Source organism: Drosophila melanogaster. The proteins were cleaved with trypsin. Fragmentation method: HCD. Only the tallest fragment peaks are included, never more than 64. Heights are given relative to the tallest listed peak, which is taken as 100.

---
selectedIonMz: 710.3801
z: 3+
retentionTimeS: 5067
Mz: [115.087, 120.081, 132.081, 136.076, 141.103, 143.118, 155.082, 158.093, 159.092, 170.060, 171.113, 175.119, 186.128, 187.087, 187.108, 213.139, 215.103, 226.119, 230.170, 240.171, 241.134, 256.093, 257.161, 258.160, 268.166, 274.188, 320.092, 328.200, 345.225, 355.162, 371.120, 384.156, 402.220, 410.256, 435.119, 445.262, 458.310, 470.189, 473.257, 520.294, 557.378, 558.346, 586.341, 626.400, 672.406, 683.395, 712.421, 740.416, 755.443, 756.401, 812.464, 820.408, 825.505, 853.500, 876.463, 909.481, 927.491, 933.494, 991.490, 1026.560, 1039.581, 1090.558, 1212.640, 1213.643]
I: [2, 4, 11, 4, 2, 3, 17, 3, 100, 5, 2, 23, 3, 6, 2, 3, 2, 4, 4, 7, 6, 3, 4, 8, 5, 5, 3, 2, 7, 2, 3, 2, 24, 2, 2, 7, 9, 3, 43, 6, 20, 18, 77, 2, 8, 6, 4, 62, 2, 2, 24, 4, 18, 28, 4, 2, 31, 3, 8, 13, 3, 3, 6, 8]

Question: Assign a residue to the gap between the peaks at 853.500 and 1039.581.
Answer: Subtraction gives 186.081, which matches the residue mass of tryptophan (W) (186.079).

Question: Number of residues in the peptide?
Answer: Its length is 18 residues.

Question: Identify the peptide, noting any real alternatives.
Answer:
1. [TMT6plex]-GDALPGIWVDGM[Oxidation]DVLAVR: 0.99

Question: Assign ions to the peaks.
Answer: 143.118: internal GI-CO | 155.082: internal PG | 158.093: y1-NH3+ | 159.092: Imm-W | 171.113: internal GI | 175.119: y1+ | 187.108: internal VD-CO | 215.103: internal VD | 230.170: tag ion | 257.161: y2-NH3+ | 268.166: internal LPG | 274.188: y2+ | 320.092: internal DGM[Oxidation] | 328.200: y3-NH3+ | 345.225: y3+ | 402.220: b2+ | 435.119: internal DGM[Oxidation]D | 445.262: a3+ | 458.310: y4+ | 473.257: b3+ | 557.378: y5+ | 558.346: a4+ | 586.341: b4+ | 672.406: y6+ | 683.395: b5+ | 712.421: a6+ | 740.416: b6+ | 755.443: y7-CH4SO+ | 812.464: y8-CH4SO+ | 825.505: a7+ | 853.500: b7+ | 876.463: y8+ | 927.491: y9-CH4SO+ | 991.490: y9+ | 1026.560: y10-CH4SO+ | 1039.581: b8+ | 1090.558: y10+ | 1212.640: y11-CH4SO+ | 1213.643: y11-CH4SO+ isotope

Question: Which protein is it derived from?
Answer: Pyruvate dehydrogenase E1 component subunit alpha (Pdha1, Q7KVX1), residues 294 to 311; it is shared, with other genes numbering 1.

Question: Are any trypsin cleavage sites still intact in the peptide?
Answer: No missed cleavages.

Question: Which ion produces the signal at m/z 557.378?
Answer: The peak at m/z 557.378 is the ion y5+, which here means the last 5 residues (VLAVR), charge 1+.